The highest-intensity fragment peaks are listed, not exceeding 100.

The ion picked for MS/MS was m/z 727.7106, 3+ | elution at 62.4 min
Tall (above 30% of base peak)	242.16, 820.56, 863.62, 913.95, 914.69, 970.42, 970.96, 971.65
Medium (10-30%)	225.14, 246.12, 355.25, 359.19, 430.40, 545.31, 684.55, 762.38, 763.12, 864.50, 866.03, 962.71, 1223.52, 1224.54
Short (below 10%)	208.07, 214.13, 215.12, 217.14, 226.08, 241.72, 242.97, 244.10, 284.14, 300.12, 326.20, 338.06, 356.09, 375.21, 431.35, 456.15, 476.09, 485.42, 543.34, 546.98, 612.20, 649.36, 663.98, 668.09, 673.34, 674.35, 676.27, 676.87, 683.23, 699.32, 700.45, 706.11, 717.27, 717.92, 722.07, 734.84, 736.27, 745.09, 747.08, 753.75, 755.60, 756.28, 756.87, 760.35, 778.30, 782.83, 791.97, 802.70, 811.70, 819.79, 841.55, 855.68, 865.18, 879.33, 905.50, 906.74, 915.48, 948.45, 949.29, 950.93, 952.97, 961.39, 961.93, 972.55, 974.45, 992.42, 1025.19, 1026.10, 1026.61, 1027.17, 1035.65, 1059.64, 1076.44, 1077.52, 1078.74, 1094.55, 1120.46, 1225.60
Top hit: LQLTSDGDKFQQFQDALVK
Confidence in the match: 99%
Modifications: none
Molecular formula: C97H153N25O32
Precursor mass error: -0.6 ppm
Intensity explained: 45%
Bond coverage: 14 of 18
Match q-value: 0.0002
Precursor neutral mass: 2180.110 Da
Interpreted peaks:
214.13	a2
225.14	b2-17
242.16	b2
246.12	y2
355.25	b3
356.09	b3 M+1
359.19	y3
430.40	y4
431.35	y4 M+1
543.34	b5
545.31	y5
673.34	y6
674.35	y6 M+1
676.87	y11^2+
762.38	y13^2+
820.56	y7
863.62	y15^2+
913.95	y16^2+
948.45	y8
970.96	y17^2+
1223.52	y10
1224.54	y10 M+1

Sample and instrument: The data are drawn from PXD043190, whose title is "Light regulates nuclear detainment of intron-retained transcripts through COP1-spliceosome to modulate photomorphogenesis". The sample originates from Arabidopsis thaliana. Conditions of this sample: genotype: DCS6 overexpression (YFP tag); treatment: immunoprecipitation bait DCS6 (YFP tag). The proteins had been digested by trypsin. Mass spectrometer Orbitrap Fusion, fragmentation HCD. Fragment masses are of low resolution, good to about 0.5 m/z.